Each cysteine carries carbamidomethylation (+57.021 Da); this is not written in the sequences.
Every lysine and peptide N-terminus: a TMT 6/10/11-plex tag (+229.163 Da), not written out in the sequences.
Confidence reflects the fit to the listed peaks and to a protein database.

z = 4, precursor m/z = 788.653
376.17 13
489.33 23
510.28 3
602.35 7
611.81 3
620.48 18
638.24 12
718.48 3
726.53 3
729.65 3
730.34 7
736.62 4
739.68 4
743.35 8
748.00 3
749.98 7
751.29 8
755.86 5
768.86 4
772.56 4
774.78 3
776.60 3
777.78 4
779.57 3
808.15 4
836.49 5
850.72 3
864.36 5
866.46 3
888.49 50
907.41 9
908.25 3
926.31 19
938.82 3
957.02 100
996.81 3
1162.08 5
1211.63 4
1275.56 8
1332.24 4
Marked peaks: none
Suggested sequence: no confident match
Precursor neutral mass: 3150.583 Da

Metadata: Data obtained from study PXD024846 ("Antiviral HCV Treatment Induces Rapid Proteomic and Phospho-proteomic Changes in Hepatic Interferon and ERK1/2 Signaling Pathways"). The sample originates from Homo sapiens. Which instrument? Orbitrap Fusion. Low-resolution MS/MS; allow 0.5 m/z on fragment masses.